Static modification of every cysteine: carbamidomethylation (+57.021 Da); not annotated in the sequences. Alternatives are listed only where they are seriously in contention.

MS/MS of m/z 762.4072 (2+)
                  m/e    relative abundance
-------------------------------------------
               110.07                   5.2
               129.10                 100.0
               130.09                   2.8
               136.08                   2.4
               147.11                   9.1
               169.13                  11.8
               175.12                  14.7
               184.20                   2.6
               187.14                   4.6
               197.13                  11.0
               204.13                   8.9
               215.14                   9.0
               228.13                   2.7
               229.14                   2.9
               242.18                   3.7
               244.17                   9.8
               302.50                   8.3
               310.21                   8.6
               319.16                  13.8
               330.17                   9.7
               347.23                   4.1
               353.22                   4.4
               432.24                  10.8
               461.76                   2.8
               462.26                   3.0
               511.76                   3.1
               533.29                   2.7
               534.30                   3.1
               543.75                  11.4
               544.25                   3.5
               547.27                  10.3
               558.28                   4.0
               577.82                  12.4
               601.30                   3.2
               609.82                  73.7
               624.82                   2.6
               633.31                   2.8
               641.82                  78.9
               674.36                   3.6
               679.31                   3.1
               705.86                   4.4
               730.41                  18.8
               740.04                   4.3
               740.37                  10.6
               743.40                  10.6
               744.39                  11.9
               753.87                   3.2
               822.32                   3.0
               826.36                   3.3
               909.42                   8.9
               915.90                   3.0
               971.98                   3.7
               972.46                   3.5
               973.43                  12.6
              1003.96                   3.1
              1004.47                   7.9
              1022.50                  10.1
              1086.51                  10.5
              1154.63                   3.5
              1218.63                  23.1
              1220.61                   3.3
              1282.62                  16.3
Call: IKPVLFM(ox)NKM(ox)DR (confident)
Formula: C67H114N18O18S2; Calculated monoisotopic mass: 1522.8000 Da; Precursor mass error: -0.1 ppm; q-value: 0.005; Neutral mass: 1522.800 Da; Order taken from the database: P3-V4, N8-D11
Peak labels: {"175.12": "y1", "242.18": "b2", "310.21": "PVL internal", "543.75": "y8++", "547.27": "y4-H2O", "609.82": "y10-CH4SO++", "633.31": "y10-NH3++", "641.82": "y10++", "679.31": "y5", "705.86": "y11++", "730.41": "prec-CH4SO++", "826.36": "y6", "909.42": "y7-CH4SO", "973.43": "y7", "1022.50": "y8-CH4SO", "1086.51": "y8", "1218.63": "y10-CH4SO", "1282.62": "y10"}

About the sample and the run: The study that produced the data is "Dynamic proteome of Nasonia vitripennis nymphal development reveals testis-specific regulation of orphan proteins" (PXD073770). The sample comes from Nasonia vitripennis. Peptides were generated by digestion with trypsin. The mass spectrometer used for acquisition was Q Exactive HF.